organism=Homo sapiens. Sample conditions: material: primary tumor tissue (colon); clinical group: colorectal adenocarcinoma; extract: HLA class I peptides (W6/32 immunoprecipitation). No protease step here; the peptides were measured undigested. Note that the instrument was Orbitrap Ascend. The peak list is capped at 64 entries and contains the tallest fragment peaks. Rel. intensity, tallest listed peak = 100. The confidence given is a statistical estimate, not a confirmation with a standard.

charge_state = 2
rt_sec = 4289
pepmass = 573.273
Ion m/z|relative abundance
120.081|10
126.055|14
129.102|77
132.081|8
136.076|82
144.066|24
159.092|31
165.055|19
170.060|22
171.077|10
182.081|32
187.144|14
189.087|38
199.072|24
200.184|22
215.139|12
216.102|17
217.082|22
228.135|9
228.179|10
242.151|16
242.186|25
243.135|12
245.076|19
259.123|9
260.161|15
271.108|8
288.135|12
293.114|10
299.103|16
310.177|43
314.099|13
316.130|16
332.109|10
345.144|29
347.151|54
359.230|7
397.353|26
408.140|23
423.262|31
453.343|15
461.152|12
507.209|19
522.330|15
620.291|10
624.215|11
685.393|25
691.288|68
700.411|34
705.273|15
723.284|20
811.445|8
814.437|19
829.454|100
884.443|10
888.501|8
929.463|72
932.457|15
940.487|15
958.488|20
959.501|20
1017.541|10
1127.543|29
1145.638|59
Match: DTDEYVLKY, 99%
Chemical formula: C52H76N10O19
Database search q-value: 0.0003
From protein: EF-hand domain-containing protein 1 (EFHC1, Q5JVL4)
Precursor neutral mass: 1144.531 Da
Stretches of unproven order: D1-T2
Fragment matches:
ion	m/z
imm(Y)	136.076
y1	182.081
a2	189.087
b2-H2O	199.072
b2	217.082
y2	310.177
b3-H2O	314.099
b3	332.109
internal DEY	408.140
y3	423.262
b4	461.152
internal DEYV	507.209
y4	522.330
b5	624.215
y5	685.393
b6-H2O	705.273
b6	723.284
y6	814.437
y7	929.463